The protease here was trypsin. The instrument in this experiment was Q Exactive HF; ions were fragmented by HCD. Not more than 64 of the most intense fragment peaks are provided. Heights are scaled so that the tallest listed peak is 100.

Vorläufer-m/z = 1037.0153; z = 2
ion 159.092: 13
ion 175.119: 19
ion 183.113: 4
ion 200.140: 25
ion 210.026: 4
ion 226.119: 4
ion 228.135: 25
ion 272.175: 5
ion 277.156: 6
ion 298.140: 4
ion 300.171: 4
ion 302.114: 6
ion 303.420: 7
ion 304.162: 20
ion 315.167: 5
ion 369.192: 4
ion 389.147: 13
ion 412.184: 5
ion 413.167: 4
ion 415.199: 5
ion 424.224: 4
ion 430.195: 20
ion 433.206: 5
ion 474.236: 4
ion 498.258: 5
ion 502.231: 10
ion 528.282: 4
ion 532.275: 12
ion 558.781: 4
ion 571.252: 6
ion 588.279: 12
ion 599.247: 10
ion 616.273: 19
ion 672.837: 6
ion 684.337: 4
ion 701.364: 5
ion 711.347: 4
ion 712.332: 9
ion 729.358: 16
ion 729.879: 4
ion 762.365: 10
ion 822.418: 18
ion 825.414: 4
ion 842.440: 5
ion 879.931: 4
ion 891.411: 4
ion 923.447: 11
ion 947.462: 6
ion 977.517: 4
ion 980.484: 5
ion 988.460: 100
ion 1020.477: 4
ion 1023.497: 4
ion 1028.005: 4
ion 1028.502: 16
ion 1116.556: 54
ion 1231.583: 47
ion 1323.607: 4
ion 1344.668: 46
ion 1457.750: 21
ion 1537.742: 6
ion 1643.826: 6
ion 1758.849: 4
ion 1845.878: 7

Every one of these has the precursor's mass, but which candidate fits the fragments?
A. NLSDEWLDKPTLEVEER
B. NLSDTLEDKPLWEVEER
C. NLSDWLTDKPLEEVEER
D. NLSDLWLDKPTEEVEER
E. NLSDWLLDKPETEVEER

Choice E (NLSDWLLDKPETEVEER). b and y ions matched in the spectrum: 13 for A, 13 for B, 18 for C, 22 for D and 25 for E.

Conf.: 99%
Peak labels:
159.092: immonium W
175.119: y1+
200.140: a2+
228.135: b2+
272.175: internal-WL-CO
298.140: b3-NH3+
300.171: internal-WL
302.114: internal-DW
304.162: y2+
315.167: b3+
389.147: internal-SDW
412.184: b4-H2O+
413.167: b4-NH3+
415.199: y3-H2O+
430.195: b4+
433.206: y3+
502.231: internal-LSDW
528.282: internal-DWLL
532.275: y4+
558.781: y9++
588.279: a5+
599.247: b5-NH3+
616.273: b5+
672.837: y11++
701.364: a6+
711.347: b6-H2O+
712.332: b6-NH3+
729.358: b6+
762.365: y6+
822.418: y13++
825.414: b7-NH3+
842.440: b7+
879.931: y14++
891.411: y7+
923.447: y15++
988.460: y8+
1028.005: parent-H2O++
1028.502: parent-NH3++
1116.556: y9+
1231.583: y10+
1344.668: y11+
1457.750: y12+
1643.826: y13+
1758.849: y14+
1845.878: y15+